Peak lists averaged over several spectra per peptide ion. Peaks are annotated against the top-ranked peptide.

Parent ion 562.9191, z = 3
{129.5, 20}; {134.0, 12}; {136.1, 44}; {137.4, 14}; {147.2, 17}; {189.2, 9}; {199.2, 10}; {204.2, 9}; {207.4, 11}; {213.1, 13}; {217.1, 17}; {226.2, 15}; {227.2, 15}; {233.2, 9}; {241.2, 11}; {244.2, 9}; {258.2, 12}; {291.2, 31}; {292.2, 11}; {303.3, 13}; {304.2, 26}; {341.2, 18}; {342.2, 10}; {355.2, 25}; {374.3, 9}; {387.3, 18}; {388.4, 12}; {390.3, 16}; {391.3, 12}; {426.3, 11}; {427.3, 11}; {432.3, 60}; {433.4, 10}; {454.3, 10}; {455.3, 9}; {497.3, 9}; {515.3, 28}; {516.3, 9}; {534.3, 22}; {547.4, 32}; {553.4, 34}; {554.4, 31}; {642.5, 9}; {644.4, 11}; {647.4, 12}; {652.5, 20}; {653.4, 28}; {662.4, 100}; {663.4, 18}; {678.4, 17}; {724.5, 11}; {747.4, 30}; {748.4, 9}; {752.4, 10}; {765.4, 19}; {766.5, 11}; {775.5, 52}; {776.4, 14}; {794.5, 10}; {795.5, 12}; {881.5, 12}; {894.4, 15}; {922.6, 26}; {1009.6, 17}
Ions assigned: 136.1 imm. Y, 147.2 y1, 258.2 b2, 303.3 y2, 387.3 b3, 432.3 y3, 433.4 y3 M+1, 497.3 b4-H2O, 515.3 b4, 516.3 b4 M+1, 547.4 y4, 644.4 y5-H2O, 662.4 y5, 663.4 y5 M+1, 678.4 b5, 747.4 b6-H2O, 748.4 b6-H2O M+1, 765.4 b6, 766.5 b6 M+1, 775.5 y6, 776.4 y6 M+1, 894.4 b7-H2O, 922.6 y7, 1009.6 y8
Matches:
- C[Carbamidomethyl]PEQYSFIDDERK	0.98
PTMs: carbamidomethylation on C1; Formula: C72H107N19O26S; Theoretical neutral mass: 1685.7355 Da; Share of listed intensity explained: 50%; Cleavages seen: 11 of 12

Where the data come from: This sample is of Zea mays origin. Fragmentation technique: HCD. MS2 resolution: low (0.5 m/z tolerance).